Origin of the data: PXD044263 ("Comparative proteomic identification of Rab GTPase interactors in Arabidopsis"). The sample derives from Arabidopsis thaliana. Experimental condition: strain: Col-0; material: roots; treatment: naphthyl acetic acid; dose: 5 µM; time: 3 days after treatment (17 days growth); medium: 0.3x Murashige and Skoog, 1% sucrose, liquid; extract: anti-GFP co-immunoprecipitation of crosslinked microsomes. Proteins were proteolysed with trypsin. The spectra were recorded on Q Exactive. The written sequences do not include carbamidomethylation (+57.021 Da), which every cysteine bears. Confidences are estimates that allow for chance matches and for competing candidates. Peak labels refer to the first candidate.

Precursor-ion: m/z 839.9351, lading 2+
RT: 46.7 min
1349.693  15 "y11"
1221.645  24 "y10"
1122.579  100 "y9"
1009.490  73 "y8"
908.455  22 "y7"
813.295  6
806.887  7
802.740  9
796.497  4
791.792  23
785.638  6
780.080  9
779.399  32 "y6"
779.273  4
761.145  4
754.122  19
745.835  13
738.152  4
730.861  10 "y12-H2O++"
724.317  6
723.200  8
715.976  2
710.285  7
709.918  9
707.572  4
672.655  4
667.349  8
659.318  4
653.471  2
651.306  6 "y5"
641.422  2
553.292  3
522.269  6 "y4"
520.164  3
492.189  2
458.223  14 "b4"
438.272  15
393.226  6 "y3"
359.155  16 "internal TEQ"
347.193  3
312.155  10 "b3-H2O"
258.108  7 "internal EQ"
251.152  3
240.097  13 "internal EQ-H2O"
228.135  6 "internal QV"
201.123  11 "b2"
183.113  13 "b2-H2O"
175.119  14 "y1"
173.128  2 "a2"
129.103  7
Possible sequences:
1. VTEQVLTEKEEAFR [almost certain, 99%]
Modifications: none | Molecular formula: C73H119N19O26 | Monoisotopic mass: 1677.8574 Da | Mass error: -1.0 ppm